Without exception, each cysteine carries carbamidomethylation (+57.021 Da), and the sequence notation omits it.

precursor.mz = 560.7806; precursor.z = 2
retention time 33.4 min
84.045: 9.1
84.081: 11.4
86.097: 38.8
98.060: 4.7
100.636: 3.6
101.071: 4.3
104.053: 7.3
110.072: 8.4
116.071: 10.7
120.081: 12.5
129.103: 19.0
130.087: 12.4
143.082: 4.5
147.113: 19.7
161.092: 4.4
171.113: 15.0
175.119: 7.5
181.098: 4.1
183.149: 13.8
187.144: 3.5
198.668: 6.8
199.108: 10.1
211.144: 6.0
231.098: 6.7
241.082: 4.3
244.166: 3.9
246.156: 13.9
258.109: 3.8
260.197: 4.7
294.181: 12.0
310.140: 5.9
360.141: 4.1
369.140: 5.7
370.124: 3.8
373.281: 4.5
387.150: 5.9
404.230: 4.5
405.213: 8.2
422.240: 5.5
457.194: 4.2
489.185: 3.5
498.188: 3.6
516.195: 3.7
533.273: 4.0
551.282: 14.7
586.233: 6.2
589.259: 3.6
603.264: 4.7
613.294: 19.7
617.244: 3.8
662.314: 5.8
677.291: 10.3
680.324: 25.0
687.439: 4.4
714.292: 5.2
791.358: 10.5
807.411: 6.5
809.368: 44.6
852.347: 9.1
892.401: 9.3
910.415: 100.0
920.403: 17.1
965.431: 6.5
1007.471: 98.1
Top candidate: LPTEEEQFK - 99%
Calculated monoisotopic mass: 1119.5448 Da
Share of listed intensity explained: 75%
Bonds covered: 8 of 8
Interpreted peaks:
ion	m/z
y(1) +K	147.11
y(2) +F	294.18
y(3) +Q	422.24
y(4) +E	551.28
y(5) +E	680.32
y(6) +E	809.37
y(7) +T	910.42
y(8) +P	1007.47
b(2) +LP	211.14
y(1)-H2O	129.10
y(1)-NH3	130.09
y(3)-H2O	404.23
y(3)-NH3	405.21
y(4)-H2O	533.27
y(5)-H2O	662.31
y(6)-H2O	791.36
y(7)-H2O	892.40
a(2)	183.15
int(PT-CO)	171.11
int(PT-H2O)	181.10
int(PT)	199.11
int(TE)	231.10
int(EQ)	258.11
int(TEE)	360.14
int(EEQ-H2O)	369.14
int(EEQ)	387.15
int(PTEE)	457.19
int(TEEE)	489.19
int(EEEQ)	516.20
int(PTEEE)	586.23
int(PTEEEQ)	714.29
imm E-H2O	84.05
imm K-NH3	84.08
imm L/I	86.10
imm Q	101.07
imm F	120.08

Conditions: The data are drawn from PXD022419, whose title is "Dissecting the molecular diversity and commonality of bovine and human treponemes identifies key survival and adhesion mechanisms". Recorded for this sample: organism: Treponema phagedenis; material: cell pellet. Digestion was done with trypsin. MS instrument: Q Exactive.